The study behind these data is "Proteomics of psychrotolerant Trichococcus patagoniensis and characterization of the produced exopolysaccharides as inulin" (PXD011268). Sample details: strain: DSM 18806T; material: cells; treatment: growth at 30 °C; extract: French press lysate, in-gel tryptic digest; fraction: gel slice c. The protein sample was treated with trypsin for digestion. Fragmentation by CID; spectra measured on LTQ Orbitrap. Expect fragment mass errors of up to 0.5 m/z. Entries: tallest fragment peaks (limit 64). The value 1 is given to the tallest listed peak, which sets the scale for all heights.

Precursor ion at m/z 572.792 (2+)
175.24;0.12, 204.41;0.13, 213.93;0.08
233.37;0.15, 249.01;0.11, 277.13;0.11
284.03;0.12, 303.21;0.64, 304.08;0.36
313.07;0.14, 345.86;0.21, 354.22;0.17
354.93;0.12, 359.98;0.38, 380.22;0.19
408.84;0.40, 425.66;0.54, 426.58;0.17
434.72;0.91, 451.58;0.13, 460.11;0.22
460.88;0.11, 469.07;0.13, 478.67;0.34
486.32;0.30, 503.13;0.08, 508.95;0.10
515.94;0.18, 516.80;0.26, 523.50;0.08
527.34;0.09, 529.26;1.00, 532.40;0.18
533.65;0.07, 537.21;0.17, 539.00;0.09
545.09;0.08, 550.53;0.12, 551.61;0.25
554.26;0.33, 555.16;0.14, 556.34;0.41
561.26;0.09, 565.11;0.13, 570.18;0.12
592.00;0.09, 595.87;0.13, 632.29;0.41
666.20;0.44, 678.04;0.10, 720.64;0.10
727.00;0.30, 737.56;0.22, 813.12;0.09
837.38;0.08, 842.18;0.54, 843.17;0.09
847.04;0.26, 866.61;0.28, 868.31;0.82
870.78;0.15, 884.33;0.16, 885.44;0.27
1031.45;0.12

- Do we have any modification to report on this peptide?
  No modification to report.

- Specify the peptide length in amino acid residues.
  It has 9 residues.

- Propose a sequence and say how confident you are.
  1. IYMATFDKR (prob. 90%)

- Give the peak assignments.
  y1 175.24, a2 249.01, b2 277.13, y2 303.21, a3 380.22, y7++ 434.72, y4 565.11, y5 666.20, b7 842.18, b7 13C 843.17, y7 868.31, y8 1031.45

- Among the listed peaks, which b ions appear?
  b2 and b7.

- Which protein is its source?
  L-rhamnulose 1-phosphate aldolase (C8U37_110109, A0A2T5IK56), residues 232 to 240.

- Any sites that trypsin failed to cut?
  The enzyme failed to cut after K8, giving a count of 1.

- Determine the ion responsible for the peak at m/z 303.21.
  The peak at m/z 303.21 is y2: the last 2 residues (KR), charge 1+.